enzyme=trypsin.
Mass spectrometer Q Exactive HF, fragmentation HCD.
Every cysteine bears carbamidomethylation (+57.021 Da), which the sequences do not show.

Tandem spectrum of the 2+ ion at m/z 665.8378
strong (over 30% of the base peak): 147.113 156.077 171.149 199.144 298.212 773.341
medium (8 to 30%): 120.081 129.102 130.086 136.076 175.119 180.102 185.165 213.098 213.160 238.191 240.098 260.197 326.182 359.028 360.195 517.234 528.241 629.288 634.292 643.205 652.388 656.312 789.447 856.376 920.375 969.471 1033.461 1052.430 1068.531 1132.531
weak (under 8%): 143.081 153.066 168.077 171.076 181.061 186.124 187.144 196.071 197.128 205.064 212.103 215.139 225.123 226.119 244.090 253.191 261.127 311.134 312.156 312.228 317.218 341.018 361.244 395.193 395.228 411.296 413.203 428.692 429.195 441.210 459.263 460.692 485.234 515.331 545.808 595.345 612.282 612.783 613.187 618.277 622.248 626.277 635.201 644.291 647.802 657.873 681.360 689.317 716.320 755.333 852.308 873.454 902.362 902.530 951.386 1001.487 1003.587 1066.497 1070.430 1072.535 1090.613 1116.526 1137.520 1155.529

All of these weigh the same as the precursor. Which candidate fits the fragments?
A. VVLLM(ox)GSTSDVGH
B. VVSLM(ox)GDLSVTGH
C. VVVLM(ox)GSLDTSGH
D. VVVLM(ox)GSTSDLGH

Answer: D

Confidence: 0.99
Fragment annotation: 199.144 (b2+), 171.149 (a2+), 773.341 (y8+), 298.212 (b3+), 156.077 (y1+), 920.375 (y9+), 213.098 (y2+), 185.165 (int. VL-CO), 856.376 (y9-CH4SO+), 1033.461 (y10+), 326.182 (y3+), 213.160 (int. VL), 1068.531 (y11-CH4SO+), 1132.531 (y11+), 629.288 (y6+), 528.241 (y5+), 360.195 (int. VLM(ox)), 517.234 (y10++), 441.210 (y4+), 716.320 (y7+), 460.692 (y9++), 261.127 (int. LM(ox)), 755.333 (y8-H2O+), 312.228 (int. VVL), 411.296 (b4+), 205.064 (int. M(ox)G), 459.263 (int. VVLM(ox)), 429.195 (y9-CH4SO++ isotope), 428.692 (y9-CH4SO++), 902.362 (y9-H2O+), 485.234 (y10-CH4SO++)